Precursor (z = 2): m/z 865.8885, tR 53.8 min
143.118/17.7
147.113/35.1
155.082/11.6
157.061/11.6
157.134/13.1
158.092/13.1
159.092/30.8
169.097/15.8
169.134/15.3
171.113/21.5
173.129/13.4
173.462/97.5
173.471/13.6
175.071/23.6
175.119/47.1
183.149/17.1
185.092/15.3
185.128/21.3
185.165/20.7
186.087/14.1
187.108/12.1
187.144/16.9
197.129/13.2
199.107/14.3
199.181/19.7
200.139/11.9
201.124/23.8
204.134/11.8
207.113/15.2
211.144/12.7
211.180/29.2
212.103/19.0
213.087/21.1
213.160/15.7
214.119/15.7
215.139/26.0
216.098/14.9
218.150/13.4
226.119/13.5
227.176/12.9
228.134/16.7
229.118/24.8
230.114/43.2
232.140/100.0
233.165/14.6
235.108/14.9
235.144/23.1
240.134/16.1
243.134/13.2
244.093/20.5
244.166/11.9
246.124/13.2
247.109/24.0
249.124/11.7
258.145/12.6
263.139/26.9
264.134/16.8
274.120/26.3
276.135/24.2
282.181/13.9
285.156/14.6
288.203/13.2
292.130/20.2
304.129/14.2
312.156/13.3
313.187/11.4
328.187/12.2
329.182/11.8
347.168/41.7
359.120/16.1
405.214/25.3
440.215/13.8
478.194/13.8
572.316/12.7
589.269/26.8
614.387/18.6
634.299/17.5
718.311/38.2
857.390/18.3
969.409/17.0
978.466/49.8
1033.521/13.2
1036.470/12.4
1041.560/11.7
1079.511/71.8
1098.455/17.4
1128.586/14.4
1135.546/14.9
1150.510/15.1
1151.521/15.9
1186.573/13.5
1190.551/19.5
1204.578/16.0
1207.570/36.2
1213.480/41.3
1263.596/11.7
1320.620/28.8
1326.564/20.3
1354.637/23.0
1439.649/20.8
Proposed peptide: QYLIDEGYDEAMGAR
Confidence: 0.90
Mods: none | Calculated monoisotopic mass: 1729.7618 Da | Precursor mass error: +0.4 ppm | Intensity explained: 13% | Bond coverage: 7 of 14
Fragment matches: y1 (175.119); y6 (634.299); y9 (969.409); y10 (1098.455); y11 (1213.480); y12 (1326.564); y13 (1439.649); b2 (292.130); b3 (405.214); y1-NH3 (158.092); b2-H2O (274.120); a2 (264.134)

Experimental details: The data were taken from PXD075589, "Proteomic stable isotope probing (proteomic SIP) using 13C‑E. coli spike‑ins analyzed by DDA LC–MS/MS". The sample: organism: mouse gut microbiome with Escherichia coli spike-in; material: feces peptides spiked with E. coli peptides; treatment: 13C-labeled E. coli peptide spike-in; dose: 2 atom% 13C. Digestion protease: trypsin. Instrument: Orbitrap Fusion, HCD.